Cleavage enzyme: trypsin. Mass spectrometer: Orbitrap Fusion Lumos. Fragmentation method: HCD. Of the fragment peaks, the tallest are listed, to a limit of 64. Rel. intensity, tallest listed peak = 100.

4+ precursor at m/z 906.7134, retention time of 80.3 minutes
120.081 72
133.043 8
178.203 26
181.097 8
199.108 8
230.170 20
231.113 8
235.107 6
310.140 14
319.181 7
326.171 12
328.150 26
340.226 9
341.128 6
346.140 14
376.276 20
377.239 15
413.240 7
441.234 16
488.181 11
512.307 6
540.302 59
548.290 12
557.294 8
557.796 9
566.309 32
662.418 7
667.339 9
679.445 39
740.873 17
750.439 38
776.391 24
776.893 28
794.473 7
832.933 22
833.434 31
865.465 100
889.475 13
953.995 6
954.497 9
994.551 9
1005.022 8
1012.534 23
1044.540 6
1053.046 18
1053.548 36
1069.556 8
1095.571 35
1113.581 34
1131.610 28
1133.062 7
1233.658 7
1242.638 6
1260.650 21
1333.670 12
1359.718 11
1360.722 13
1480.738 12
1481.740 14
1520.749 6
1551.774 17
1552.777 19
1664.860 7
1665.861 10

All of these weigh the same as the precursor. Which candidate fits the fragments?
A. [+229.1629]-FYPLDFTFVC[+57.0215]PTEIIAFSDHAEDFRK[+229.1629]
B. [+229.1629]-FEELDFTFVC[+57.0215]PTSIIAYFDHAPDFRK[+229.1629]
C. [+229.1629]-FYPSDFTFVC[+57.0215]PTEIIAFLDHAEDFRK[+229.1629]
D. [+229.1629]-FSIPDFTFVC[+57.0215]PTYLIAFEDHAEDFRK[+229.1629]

[+229.1629]-FYPLDFTFVC[+57.0215]PTEIIAFSDHAEDFRK[+229.1629] (A).

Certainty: 99%
Labelled peaks: 120.081 = imm. F, 133.043 = imm. C(cam), 181.097 = PT-H2O internal, 199.108 = PT internal, 230.170 = whole tag, 235.107 = FS internal, 310.140 = PTE-H2O internal, 326.171 = PLD internal, 328.150 = PTE internal, 340.226 = y3++, 376.276 = y1+, 377.239 = b1+, 441.234 = PTEI internal, 488.181 = C[+57.0215]PTE internal, 512.307 = a2+, 540.302 = b2+, 557.796 = y7-NH3++, 566.309 = y7++, 662.418 = y3-NH3+, 667.339 = y9++, 679.445 = y3+, 740.873 = y10++, 750.439 = b4+, 776.391 = y11++, 776.893 = y11++ isotope, 794.473 = y4+, 832.933 = y12++, 833.434 = y12++ isotope, 865.465 = b5+, 889.475 = y13++, 953.995 = y14++, 954.497 = y14++ isotope, 994.551 = y6+, 1012.534 = b6+, 1044.540 = y16-NH3++, 1053.046 = y16++, 1053.548 = y16++ isotope, 1095.571 = b7-H2O+, 1113.581 = b7+, 1131.610 = y7+, 1133.062 = y17++, 1242.638 = b8-H2O+, 1260.650 = b8+, 1333.670 = y9+, 1359.718 = b9+, 1360.722 = b9+ isotope, 1480.738 = y10+, 1481.740 = y10+ isotope, 1551.774 = y11+, 1552.777 = y11+ isotope, 1664.860 = y12+, 1665.861 = y12+ isotope